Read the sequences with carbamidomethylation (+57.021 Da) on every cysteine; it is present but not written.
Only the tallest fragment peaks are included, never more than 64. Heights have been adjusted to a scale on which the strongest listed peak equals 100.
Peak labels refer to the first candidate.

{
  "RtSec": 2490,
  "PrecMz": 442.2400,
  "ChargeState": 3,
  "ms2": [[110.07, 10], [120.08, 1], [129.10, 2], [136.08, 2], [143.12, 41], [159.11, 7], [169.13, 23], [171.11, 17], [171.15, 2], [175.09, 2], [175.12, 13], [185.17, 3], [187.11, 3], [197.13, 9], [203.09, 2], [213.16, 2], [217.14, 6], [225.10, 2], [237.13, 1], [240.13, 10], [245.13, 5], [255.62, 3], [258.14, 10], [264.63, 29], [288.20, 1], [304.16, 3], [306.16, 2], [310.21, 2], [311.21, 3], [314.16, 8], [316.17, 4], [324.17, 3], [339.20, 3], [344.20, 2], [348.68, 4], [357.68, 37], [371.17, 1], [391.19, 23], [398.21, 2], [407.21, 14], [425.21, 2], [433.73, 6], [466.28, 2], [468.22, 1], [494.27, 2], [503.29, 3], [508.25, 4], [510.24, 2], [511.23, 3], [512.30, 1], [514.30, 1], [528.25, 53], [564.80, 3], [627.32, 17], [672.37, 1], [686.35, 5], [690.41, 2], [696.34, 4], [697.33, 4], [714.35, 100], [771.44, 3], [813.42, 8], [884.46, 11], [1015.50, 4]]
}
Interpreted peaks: 175.12 y1 | 304.16 y2 | 391.19 y3 | 528.25 y4 | 264.63 y4²⁺ | 627.32 y5 | 314.16 y5²⁺ | 714.35 y6 | 357.68 y6²⁺ | 813.42 y7 | 407.21 y7²⁺ | 884.46 y8 | 1015.50 y9 | 508.25 y9²⁺ | 564.80 y10²⁺ | 197.13 b2 | 310.21 b3 | 512.30 b5 | 510.24 y4-H2O | 511.23 y4-NH3 | 255.62 y4-H2O²⁺ | 696.34 y6-H2O | 697.33 y6-NH3 | 348.68 y6-H2O²⁺ | 398.21 y7-H2O²⁺ | 433.73 y8-H2O²⁺ | 169.13 a2 | 143.12 internal AV-CO | 159.11 internal VS-CO | 171.11 internal AV | 175.09 internal MA-CO | 185.17 internal VL-CO | 187.11 internal VS | 203.09 internal MA | 213.16 internal VL | 217.14 internal LM-CO | 225.10 internal HS | 237.13 internal VH | 240.13 internal AVS-H2O | 245.13 internal LM | 258.14 internal AVS | 306.16 internal SVH-H2O | 316.17 internal LMA | 324.17 internal SVH | 110.07 imm H
Ranked matches:
1. PVLMAVSVHSER | 99%
Modifications: none
Elemental formula: C57H97N17O17S
Monoisotopic mass: 1323.6969 Da
Precursor error: +1.0 ppm
Backbone bonds with an ion: 10 of 11
Species: Homo sapiens
Measured neutral mass: 1323.698 Da

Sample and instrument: In terms of species, the sample is from Homo sapiens. The digest was prepared with trypsin. Peptides were fragmented with HCD.